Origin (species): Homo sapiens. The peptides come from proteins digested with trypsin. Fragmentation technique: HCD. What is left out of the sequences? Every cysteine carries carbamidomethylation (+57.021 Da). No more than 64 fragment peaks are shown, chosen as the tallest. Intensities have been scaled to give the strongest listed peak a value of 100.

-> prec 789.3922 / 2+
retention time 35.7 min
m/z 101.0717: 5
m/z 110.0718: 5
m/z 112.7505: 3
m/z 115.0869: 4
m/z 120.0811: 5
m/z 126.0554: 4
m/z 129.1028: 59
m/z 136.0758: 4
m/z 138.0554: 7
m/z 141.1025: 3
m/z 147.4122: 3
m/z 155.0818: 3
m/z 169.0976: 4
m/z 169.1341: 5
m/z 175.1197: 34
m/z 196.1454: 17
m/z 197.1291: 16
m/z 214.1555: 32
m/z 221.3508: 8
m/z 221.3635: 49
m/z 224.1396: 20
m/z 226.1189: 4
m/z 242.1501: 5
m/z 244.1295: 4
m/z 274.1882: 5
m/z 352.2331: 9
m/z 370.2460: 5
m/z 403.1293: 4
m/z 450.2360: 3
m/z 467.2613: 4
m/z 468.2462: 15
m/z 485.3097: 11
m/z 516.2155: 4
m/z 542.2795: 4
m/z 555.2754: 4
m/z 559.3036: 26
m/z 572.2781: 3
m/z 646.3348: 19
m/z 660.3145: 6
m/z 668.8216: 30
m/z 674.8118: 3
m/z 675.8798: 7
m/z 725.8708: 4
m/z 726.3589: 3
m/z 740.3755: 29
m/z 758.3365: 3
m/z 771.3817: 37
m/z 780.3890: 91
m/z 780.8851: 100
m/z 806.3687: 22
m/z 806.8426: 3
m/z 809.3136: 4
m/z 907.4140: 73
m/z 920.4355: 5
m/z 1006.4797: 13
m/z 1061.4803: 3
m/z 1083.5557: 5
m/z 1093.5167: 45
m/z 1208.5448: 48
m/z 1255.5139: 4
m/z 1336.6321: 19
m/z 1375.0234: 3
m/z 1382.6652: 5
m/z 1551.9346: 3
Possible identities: {"QLKDSVTCSPGMVR": "99%"}
Precursor error: -0.2 ppm
Matched intensity: 65%
Protein: DnaJ homolog subfamily C member 1 (DNAJC1, Q96KC8)
Protein positions: 373-386
Interpreted peaks: 101.0717 a1, 155.0818 PG internal, 175.1197 y1, 214.1555 a2, 224.1396 b2-18, 242.1501 b2, 244.1295 KD internal, 274.1882 y2, 352.2331 b3-18, 370.2460 b3, 467.2613 b4-18, 468.2462 b4-17, 542.2795 y5-17, 555.2754 b5-17, 559.3036 y5, 646.3348 y6, 660.3145 y12-17^2, 668.8216 y12^2, 780.3890 p-18^2, 780.8851 p-17^2, 806.3687 y7, 907.4140 y8, 1006.4797 y9, 1093.5167 y10, 1208.5448 y11, 1336.6321 y12